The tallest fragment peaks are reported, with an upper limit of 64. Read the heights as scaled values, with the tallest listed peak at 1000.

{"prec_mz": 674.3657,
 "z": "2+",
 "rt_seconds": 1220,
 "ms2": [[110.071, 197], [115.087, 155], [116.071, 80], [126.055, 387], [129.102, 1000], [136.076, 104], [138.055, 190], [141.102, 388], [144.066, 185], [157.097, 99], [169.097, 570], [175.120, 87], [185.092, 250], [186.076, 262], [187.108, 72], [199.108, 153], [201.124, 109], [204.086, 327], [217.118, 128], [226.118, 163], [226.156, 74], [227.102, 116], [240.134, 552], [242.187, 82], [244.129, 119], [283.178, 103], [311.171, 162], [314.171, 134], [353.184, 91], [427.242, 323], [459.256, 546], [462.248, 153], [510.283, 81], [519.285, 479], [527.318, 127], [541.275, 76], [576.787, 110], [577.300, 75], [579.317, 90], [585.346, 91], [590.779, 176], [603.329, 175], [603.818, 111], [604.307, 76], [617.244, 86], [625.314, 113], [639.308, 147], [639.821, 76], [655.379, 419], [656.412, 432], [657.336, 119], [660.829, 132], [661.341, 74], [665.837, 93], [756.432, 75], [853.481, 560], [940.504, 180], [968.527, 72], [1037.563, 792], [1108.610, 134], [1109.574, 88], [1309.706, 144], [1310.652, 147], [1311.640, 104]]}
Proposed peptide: AAPAPSPTPVPSQK
Posterior probability: 99%
Also possible: none
Mods: none
Elemental formula: C60H98N16O19
Calculated mass: 1346.7194 Da
Precursor error: -1.9 ppm
Bonds covered: 7 of 13
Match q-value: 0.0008
Source protein: Dihydrolipoamide acetyltransferase component of pyruvate dehydrogenase complex (LOC103512808, A0A3Q0J0I9)
Location: 190-203
Residues the ladder does not order: P7-T8, P9-V10, P11-K14
Assigned peaks: {"459.256": "y4", "655.379": "y6", "853.481": "y8", "427.242": "y8²⁺", "940.504": "y9", "1037.563": "y10", "519.285": "y10²⁺", "603.329": "y12²⁺", "240.134": "b3", "311.171": "b4", "129.102": "y1-H2O", "462.248": "y9-NH3²⁺", "510.283": "y10-H2O²⁺", "968.527": "b11-H2O", "115.087": "a2", "283.178": "a4", "353.184": "int(PAPS)", "579.317": "int(PSPTPV)"}

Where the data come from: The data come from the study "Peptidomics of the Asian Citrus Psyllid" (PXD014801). Species: Diaphorina citri. The experiment did not involve protease digestion of the sample. Recorded on Orbitrap Fusion Lumos.